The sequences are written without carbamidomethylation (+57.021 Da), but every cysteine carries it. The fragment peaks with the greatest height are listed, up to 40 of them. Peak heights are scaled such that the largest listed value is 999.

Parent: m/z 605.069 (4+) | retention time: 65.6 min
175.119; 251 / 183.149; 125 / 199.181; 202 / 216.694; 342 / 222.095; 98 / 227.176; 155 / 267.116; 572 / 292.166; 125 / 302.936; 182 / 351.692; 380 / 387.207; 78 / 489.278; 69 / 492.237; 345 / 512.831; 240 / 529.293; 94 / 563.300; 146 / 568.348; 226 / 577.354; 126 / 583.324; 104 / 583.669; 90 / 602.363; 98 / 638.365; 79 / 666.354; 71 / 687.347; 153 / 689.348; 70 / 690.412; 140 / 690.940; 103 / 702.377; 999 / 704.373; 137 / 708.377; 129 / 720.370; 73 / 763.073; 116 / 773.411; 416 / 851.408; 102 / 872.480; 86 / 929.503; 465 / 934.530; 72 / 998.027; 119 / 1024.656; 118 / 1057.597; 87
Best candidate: MYKEEGLKAFYKGVAPLWMR
P(correct): 99%
Mods: none
Calculated monoisotopic mass: 2416.2436 Da
Bond coverage: 8 of 19
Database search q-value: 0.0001
Precursor neutral mass: 2416.247 Da
Annotation: 175.119 -> y1 | 492.237 -> y3 | 702.377 -> y5 | 351.692 -> y5++ | 773.411 -> y6 | 387.207 -> y6++ | 872.480 -> y7 | 929.503 -> y8 | 1057.597 -> y9 | 998.027 -> y17++ | 267.116 -> a2 | 292.166 -> YK internal

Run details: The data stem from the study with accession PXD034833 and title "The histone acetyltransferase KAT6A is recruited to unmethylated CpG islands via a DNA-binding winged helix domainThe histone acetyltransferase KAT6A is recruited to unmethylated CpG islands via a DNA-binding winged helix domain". Organism of origin: Homo sapiens. Conditions of this sample: strain: HEK293; material: cells; extract: FLAG immunoprecipitation. The digestion used trypsin. Fragmentation: HCD; instrument: Q Exactive HF.